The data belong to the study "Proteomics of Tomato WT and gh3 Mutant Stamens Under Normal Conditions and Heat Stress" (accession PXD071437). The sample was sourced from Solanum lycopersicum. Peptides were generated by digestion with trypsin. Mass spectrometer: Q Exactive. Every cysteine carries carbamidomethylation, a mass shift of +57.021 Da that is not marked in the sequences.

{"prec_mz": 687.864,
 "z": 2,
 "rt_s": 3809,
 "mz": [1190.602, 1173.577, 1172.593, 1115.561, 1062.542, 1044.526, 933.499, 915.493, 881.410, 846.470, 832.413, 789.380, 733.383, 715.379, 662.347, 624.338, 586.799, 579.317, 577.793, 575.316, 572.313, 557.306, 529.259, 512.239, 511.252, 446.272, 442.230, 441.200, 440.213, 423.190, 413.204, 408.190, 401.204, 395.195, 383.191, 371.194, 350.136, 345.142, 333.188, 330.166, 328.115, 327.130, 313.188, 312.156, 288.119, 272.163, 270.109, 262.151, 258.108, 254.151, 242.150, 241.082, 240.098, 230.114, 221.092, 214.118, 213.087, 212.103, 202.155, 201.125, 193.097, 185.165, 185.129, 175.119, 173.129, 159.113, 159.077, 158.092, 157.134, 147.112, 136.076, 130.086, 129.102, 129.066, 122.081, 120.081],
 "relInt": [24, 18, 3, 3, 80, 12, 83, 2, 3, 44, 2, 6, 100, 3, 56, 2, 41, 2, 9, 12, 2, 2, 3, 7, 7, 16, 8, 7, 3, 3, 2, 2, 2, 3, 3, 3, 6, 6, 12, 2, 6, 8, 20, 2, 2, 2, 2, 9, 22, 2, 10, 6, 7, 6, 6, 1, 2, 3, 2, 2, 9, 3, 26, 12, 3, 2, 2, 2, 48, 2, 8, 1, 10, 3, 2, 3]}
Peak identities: y1 = 175.119 | y2 = 262.151 | y3 = 333.188 | y4 = 446.272 | y5 = 575.316 | y6 = 662.347 | y7 = 733.383 | y8 = 846.470 | y9 = 933.499 | y10 = 1062.542 | y11 = 1190.602 | b2 = 185.129 | b3 = 313.188 | b4 = 442.230 | b5 = 529.259 | y1-NH3 = 158.092 | y5-H2O = 557.306 | y7-H2O = 715.379 | y9-H2O = 915.493 | y10-H2O = 1044.526 | y11-H2O = 1172.593 | y11-NH3 = 1173.577 | y11-H2O++ = 586.799 | b5-H2O = 511.252 | b5-NH3 = 512.239 | b6-H2O = 624.338 | a2 = 157.134 | internal AS = 159.077 | internal SL-CO = 173.129 | internal SL = 201.125 | internal QE-CO = 230.114 | internal QE-H2O = 240.098 | internal LQ = 242.150 | internal SLA-H2O = 254.151 | internal QE = 258.108 | internal ASE-H2O = 270.109 | internal SLA = 272.163 | internal ASE = 288.119 | internal ESL-H2O = 312.156 | internal QES-H2O = 327.130 | internal ESL = 330.166 | internal QES = 345.142 | internal LQE = 371.194 | internal ESLA = 401.204
Best candidate: ALQESLASELASR [almost certain]
Modified residues: none
Formula: C57H99N17O22
Monoisotopic mass: 1373.7151 Da
Explained intensity: 86%
Cleavages seen: 11 of 12
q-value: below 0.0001
Protein: F-ATPase gamma subunit (LOC101253342, A0A3Q7F529)
Taxon: Solanum lycopersicum
Neutral mass: 1373.713 Da